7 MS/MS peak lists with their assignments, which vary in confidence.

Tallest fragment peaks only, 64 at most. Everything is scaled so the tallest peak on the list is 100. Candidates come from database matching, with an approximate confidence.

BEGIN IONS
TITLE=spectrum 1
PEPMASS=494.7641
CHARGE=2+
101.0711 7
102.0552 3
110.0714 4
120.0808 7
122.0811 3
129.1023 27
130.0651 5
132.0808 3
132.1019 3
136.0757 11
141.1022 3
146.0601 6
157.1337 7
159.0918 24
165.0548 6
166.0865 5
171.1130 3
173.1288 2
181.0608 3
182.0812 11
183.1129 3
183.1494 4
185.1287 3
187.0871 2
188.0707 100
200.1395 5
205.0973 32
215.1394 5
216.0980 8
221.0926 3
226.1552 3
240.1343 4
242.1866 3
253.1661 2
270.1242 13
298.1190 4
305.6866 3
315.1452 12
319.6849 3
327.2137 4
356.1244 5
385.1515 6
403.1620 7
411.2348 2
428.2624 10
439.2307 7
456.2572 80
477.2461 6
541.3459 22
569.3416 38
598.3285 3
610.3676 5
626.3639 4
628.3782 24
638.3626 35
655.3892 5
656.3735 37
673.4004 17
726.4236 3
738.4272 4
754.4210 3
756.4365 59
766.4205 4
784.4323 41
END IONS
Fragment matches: 205.0973 -> y1, 327.2137 -> b3, 456.2572 -> b4, 569.3416 -> b5, 656.3735 -> b6, 784.4323 -> b7, 187.0871 -> y1-18, 315.1452 -> y2-18, 403.1620 -> y3-17, 253.1661 -> b2-17, 439.2307 -> b4-17, 638.3626 -> b6-18, 319.6849 -> b6-18^2, 766.4205 -> b7-18, 428.2624 -> a4, 541.3459 -> a5, 628.3782 -> a6, 756.4365 -> a7, 101.0711 -> immonium Q, 102.0552 -> immonium E, 159.0918 -> immonium W
Putative peptide: RLGELSQW
Assignment confidence: 95%

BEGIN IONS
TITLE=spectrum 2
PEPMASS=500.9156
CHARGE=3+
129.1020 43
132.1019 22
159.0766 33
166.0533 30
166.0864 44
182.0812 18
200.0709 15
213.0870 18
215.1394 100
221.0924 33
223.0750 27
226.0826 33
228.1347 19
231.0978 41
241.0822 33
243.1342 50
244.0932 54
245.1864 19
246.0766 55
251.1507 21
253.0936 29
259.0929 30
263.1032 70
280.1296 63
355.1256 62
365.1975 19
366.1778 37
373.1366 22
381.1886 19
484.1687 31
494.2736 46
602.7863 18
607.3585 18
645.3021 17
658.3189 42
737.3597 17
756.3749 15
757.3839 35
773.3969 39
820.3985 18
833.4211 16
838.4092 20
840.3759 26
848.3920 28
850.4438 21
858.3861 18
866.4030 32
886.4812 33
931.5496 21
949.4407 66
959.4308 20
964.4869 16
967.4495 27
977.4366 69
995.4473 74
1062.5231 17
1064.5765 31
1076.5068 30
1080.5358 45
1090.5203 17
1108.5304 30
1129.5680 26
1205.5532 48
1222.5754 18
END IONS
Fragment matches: 166.0864 -> y1, 280.1296 -> y2, 645.3021 -> y5, 773.3969 -> y6, 886.4812 -> y7, 1129.5680 -> y9, 243.1342 -> b2, 1108.5304 -> b9, 263.1032 -> y2-17, 756.3749 -> y6-17, 1090.5203 -> b9-18, 215.1394 -> a2, 1080.5358 -> a9, 355.1256 -> int EEN-18, 365.1975 -> int HIN, 366.1778 -> int DHI, 373.1366 -> int EEN, 381.1886 -> int KDH, 494.2736 -> int LKDH
Putative peptide: IEENELKDHINF
Assignment confidence: 99%

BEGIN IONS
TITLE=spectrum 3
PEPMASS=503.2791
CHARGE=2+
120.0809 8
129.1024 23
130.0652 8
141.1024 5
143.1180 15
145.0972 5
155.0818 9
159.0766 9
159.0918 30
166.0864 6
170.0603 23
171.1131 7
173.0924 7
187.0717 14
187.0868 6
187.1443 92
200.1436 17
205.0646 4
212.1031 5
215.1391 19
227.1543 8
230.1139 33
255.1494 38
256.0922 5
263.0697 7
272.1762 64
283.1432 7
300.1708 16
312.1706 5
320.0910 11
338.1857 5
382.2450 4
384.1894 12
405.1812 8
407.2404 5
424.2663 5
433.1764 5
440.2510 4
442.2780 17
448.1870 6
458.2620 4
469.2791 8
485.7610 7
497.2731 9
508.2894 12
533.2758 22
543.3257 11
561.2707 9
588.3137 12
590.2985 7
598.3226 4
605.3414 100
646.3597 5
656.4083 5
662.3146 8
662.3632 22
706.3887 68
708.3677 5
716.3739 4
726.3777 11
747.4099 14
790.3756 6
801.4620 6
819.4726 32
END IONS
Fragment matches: 338.1857 -> y2, 508.2894 -> y4, 605.3414 -> y5, 706.3887 -> y6, 819.4726 -> y7, 300.1708 -> b2, 588.3137 -> y5-17, 801.4620 -> y7-18, 272.1762 -> a2, 424.2663 -> int PGLR, 159.0918 -> immonium W
Putative peptide: WLTPGLRY
Assignment confidence: 98%

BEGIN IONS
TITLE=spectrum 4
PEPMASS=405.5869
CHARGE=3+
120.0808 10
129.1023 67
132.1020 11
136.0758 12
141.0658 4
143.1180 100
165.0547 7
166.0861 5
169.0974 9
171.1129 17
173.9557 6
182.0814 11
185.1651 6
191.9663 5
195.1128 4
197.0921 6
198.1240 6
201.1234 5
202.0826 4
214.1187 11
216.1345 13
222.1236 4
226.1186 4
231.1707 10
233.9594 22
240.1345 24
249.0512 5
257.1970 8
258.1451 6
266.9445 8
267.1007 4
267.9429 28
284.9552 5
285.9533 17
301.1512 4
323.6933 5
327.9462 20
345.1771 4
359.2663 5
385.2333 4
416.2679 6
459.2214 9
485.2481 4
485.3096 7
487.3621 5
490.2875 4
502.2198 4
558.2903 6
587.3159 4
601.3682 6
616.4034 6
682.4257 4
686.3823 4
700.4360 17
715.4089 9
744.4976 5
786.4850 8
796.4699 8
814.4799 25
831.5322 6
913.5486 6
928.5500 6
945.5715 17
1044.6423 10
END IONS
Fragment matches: 132.1020 -> y1, 231.1707 -> y2, 359.2663 -> y3, 487.3621 -> y4, 616.4034 -> y5, 744.4976 -> y6, 831.5322 -> y7, 416.2679 -> y7^2, 945.5715 -> y8, 1044.6423 -> y9, 171.1129 -> b2, 928.5500 -> y8-17, 143.1180 -> a2, 301.1512 -> int VNS, 345.1771 -> int SKE, 459.2214 -> int NSKE, 485.3096 -> int EKKV
Putative peptide: GLVNSKEKKVL
Assignment confidence: 99%

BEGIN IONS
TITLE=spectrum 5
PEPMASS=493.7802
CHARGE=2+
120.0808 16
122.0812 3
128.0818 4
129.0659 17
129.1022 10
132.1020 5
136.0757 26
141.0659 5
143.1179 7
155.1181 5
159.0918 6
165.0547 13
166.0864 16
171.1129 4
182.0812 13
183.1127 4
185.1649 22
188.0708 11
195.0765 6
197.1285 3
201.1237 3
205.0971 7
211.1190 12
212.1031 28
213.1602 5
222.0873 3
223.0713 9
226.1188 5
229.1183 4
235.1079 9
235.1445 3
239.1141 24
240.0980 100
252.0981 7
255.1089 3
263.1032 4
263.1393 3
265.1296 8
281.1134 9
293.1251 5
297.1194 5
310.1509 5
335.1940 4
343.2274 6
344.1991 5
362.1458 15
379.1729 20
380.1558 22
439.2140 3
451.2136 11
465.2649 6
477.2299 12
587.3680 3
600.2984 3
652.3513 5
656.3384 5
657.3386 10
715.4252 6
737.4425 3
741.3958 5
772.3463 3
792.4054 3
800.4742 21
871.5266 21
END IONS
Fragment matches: 205.0971 -> y1, 587.3680 -> y4, 715.4252 -> y5, 871.5266 -> y6, 335.1940 -> b5^2, 255.1089 -> b2-17, 652.3513 -> b5-17, 159.0918 -> immonium W
Putative peptide: DRQIRLW
Assignment confidence: 90%

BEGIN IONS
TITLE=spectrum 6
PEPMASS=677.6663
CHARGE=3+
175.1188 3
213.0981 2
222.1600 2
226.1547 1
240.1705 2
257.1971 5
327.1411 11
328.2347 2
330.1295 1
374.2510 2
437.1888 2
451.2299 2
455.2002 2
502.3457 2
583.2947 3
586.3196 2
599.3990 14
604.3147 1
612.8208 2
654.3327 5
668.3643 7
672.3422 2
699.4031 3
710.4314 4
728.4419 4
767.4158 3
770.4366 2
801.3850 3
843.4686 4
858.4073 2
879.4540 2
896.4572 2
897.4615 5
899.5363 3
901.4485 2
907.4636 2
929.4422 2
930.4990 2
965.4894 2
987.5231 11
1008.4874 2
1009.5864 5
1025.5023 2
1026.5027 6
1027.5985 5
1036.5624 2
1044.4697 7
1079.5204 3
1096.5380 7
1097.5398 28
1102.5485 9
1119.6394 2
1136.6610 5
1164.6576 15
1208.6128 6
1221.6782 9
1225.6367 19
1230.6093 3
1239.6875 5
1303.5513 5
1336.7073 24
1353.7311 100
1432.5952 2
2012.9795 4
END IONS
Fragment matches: no ion series assigned
Putative peptide: unidentified

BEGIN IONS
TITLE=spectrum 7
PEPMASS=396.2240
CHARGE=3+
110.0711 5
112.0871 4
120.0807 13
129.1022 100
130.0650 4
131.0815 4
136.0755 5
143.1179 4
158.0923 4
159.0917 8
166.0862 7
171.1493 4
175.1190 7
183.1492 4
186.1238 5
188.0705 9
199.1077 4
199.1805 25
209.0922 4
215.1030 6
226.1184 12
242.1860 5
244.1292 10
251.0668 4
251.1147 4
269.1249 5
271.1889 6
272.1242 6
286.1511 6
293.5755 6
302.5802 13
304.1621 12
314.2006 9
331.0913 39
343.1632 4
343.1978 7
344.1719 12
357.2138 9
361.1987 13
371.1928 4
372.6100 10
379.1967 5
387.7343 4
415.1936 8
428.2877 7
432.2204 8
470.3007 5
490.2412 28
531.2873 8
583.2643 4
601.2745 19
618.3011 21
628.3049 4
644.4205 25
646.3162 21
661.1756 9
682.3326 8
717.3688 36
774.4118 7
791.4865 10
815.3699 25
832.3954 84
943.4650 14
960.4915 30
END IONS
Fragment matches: 361.1987 -> y2, 490.2412 -> y3, 618.3011 -> y4, 717.3688 -> y5, 832.3954 -> y6, 960.4915 -> y7, 470.3007 -> b4, 344.1719 -> y2-17, 601.2745 -> y4-17, 815.3699 -> y6-17, 943.4650 -> y7-17, 199.1805 -> a2, 343.1632 -> int DVQ, 343.1978 -> int KDV, 357.2138 -> int IKD, 112.0871 -> immonium R-17, 159.0917 -> immonium W
Putative peptide: LIKDVQERW
Assignment confidence: 99%

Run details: The origin of the sample is Caenorhabditis elegans. Peptides were produced with chymotrypsin as the protease.